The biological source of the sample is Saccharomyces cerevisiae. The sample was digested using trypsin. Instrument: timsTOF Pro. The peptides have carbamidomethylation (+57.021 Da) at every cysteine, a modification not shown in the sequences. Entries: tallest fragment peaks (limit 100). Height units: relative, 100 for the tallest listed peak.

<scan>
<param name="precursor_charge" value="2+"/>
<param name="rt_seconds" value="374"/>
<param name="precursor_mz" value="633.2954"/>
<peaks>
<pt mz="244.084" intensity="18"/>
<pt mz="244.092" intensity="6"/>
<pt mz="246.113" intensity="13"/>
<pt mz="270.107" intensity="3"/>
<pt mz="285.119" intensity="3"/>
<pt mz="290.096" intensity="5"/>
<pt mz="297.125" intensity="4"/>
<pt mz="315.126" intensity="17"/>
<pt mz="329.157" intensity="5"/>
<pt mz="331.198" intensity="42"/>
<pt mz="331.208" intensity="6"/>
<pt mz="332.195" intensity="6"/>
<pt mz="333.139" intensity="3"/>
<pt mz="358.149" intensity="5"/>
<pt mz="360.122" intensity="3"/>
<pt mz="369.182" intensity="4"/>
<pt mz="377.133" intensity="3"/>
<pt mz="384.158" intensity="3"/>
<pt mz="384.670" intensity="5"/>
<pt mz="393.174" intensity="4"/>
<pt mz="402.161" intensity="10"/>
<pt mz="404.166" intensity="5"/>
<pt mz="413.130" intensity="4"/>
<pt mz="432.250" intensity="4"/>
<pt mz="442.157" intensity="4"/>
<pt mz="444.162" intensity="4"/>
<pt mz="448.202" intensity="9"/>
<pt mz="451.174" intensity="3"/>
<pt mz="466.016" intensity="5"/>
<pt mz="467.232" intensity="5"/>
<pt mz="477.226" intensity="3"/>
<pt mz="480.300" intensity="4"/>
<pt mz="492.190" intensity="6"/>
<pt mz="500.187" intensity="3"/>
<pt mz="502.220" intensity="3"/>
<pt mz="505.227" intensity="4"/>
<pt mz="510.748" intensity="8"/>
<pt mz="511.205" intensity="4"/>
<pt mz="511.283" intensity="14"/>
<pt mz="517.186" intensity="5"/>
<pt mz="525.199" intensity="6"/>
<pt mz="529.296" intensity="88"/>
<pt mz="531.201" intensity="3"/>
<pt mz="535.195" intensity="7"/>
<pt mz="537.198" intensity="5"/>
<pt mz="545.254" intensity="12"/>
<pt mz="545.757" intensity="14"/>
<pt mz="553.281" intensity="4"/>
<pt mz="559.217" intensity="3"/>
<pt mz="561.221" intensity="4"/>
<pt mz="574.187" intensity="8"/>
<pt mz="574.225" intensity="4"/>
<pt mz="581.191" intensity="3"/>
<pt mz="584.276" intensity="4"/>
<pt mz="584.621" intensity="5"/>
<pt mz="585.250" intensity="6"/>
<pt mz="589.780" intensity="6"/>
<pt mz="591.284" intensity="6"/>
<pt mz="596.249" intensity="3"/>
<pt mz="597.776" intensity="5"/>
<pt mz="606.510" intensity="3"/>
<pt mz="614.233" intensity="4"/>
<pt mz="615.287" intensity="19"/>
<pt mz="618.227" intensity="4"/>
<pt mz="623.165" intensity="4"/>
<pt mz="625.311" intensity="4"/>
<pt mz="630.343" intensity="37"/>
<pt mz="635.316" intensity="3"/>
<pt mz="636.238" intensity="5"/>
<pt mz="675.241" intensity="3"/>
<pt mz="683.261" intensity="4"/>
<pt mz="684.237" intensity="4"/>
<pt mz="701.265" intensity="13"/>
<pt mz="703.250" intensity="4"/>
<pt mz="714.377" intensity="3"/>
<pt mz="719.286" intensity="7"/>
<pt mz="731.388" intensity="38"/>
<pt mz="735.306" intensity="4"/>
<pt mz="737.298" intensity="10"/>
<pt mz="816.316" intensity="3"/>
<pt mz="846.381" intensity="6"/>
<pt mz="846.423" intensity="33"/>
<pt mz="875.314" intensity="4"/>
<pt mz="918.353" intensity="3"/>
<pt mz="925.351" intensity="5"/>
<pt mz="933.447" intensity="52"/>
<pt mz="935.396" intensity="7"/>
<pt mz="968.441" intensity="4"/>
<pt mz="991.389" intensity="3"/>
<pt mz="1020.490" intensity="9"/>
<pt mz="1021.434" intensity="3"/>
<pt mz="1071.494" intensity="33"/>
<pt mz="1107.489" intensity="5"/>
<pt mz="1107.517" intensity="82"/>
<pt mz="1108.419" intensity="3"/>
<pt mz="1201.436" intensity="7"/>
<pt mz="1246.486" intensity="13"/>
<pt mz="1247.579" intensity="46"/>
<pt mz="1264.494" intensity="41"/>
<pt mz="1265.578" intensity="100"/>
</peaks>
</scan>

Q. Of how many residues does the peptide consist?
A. Residue count: 13.

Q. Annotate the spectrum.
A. {"331.198": "y3 +PSK", "432.250": "y4 +T", "529.296": "y5 +P", "630.343": "y6 +T", "731.388": "y7 +T", "846.423": "y8 +D", "933.447": "y9 +S", "467.232": "y9++", "1020.490": "y10 +S", "510.748": "y10++", "1107.517": "y11 +S", "589.780": "y12++ +A", "246.113": "b3 +SAS", "333.139": "b4 +S", "535.195": "b6 +SD", "636.238": "b7 +T", "737.298": "b8 +T", "935.396": "b10 +PT", "511.283": "y5-H2O", "714.377": "y7-NH3", "545.254": "y11-H2O++", "545.757": "y11-NH3++", "315.126": "b4-H2O", "402.161": "b5-H2O", "517.186": "b6-H2O", "618.227": "b7-H2O", "719.286": "b8-H2O", "290.096": "SSD internal", "377.133": "SSSD internal"}

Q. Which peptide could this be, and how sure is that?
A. SASSSDTTPTPSK [99%]

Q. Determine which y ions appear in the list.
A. y3, y4, y5, y6, y7, y8, y9, y10, y11 and y12.

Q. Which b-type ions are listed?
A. b3, b4, b6, b7, b8 and b10.